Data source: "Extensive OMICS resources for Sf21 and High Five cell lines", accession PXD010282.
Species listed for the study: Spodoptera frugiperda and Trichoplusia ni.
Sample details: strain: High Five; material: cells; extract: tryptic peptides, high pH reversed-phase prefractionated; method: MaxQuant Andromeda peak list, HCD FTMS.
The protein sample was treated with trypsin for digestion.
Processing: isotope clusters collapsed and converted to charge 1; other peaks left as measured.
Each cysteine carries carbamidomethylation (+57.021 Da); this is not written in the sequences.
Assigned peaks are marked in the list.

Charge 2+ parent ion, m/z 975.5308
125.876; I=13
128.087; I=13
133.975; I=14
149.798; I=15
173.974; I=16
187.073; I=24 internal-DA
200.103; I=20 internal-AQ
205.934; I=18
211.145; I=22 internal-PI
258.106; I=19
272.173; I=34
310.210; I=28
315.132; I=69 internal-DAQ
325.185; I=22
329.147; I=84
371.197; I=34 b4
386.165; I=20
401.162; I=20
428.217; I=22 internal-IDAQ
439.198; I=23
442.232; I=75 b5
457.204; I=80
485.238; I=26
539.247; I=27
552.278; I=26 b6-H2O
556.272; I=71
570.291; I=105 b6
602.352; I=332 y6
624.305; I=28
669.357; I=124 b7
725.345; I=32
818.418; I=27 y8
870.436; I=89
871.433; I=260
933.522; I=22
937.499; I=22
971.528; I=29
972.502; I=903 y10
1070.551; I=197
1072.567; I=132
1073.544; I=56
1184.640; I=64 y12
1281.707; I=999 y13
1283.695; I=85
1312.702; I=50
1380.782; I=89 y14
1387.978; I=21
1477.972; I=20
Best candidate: AAIDAQVPIVPGTDGPVTTK
Chance of being right: 0.90
Mods: none
Precursor mass error: +0.0 ppm
Intensity explained: 65%
Cleavages seen: 8 of 19
Source protein: Pyruvate carboxylase (LOC113503833, A0A7E5WM26)
Residues: 162-181
Taxon: Trichoplusia ni
Residues whose order the peaks leave open: A1-D4, I9-V10, P11-G12, T13-D14, G15-K20